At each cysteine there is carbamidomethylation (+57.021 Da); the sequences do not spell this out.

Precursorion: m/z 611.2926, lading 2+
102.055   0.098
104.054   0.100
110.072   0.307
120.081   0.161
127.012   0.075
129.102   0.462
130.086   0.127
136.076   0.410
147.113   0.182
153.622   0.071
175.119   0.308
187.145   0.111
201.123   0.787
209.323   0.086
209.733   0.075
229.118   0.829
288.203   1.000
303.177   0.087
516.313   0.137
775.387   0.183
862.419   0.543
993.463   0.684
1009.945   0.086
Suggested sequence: VEMSSGDLDLR, probability 0.99
Mods: none; Calculated monoisotopic mass: 1220.5707 Da; Mass error: -0.0 ppm; Explained intensity: 68%; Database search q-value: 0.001; Protein match: Cytosolic phospholipase A2 zeta (PLA2G4F, Q68DD2); Taxon: Homo sapiens; Neutral mass: 1220.571 Da; Order not fixed by the main ion series: V1-E2, S5-D7, L8-D9
Fragment assignments: 102.055 (imm(E)); 104.054 (imm(M)); 175.119 (y1); 201.123 (a2); 229.118 (b2); 288.203 (y2); 516.313 (y4); 775.387 (y7); 862.419 (y8); 993.463 (y9)

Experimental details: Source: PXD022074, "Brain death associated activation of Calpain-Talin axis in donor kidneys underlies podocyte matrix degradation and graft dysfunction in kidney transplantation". The sample material stems from Homo sapiens. Proteolysis: trypsin. MS/MS acquired on Q Exactive HF.